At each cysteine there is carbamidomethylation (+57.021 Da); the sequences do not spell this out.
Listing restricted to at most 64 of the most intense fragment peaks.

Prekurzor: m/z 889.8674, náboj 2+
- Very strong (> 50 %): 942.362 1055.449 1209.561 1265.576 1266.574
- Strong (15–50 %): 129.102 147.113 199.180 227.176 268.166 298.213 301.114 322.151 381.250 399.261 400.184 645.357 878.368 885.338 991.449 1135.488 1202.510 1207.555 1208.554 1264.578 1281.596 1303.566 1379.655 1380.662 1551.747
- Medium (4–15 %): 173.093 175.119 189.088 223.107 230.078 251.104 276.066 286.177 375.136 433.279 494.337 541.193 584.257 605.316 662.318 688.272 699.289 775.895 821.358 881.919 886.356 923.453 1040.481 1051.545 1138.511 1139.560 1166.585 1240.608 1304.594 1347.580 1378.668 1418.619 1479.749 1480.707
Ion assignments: 175.119: y1, 322.151: y2, 584.257: y4, 699.289: y5, 885.338: y7, 942.362: y8, 1055.449: y9, 1202.510: y10, 1303.566: y11, 189.088: b2, 878.368: y8-64, 991.449: y9-64
Call: STN[Deamidated]GDTFLGGEDFDM[Oxidation]R
Probability: 85%
Close rivals: STNGDTFLGGEDFDM[Oxidation]R isolated at M+1, probability 15%
The extra dalton could be deamidation or an isotope peak.
PTMs: deamidation on N3 and oxidation on M15 | Calculated monoisotopic mass: 1777.7101 Da | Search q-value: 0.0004 | Precursor neutral mass: 1777.720 Da | Order taken from the database: S1-T2, N3-D5, G10-E11, F13-D14

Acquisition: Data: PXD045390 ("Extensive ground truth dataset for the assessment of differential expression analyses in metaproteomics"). Digested with trypsin. MS instrument: Orbitrap Exploris 480 | fragmentation: HCD.